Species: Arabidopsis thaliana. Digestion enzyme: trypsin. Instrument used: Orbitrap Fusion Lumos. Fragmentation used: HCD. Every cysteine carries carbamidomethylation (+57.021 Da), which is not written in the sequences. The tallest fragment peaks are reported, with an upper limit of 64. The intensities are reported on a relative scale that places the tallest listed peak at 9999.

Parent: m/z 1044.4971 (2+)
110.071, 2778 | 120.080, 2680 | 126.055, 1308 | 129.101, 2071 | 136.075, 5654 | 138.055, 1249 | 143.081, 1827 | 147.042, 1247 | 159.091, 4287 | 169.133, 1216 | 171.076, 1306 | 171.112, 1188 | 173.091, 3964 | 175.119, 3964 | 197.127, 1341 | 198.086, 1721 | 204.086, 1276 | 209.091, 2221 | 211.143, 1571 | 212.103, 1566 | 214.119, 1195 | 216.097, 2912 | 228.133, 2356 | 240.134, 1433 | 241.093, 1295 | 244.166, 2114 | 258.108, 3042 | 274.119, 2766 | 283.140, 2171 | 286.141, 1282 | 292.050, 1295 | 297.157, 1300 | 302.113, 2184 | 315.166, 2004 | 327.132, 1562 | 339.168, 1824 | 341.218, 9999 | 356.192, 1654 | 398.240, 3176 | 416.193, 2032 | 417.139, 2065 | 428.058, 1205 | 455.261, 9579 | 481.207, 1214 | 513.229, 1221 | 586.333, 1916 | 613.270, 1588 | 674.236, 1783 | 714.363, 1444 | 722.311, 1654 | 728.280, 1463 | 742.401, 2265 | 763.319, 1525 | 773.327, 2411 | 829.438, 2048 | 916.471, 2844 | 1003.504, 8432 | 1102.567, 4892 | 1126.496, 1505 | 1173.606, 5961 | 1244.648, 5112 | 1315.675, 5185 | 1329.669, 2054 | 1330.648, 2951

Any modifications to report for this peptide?
No modifications to list.

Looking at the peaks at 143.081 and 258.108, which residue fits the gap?
Gap: 115.027 | Match: aspartate (D) | Residue mass: 115.027

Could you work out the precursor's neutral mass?
2086.980 Da, i.e. (m/z − 1.00728) × 2.

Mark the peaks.
129.101  y1-H2O+
143.081  b2+
159.091  imm W
171.112  internal-VA
212.103  internal-GGP
214.119  internal-AAA
244.166  y2+
258.108  b3+
274.119  internal-DW-CO
286.141  internal-DVA
302.113  internal-DW
315.166  internal-TVGG
341.218  y3+
398.240  y4+
417.139  internal-DWD
455.261  y5+
674.236  b6+
742.401  y8+
829.438  y9+
916.471  y10+
1003.504  y11+
1102.567  y12+
1173.606  y13+
1244.648  y14+
1315.675  y15+

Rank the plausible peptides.
AADWDDVAAAVSSSSTVGGPPK (0.99)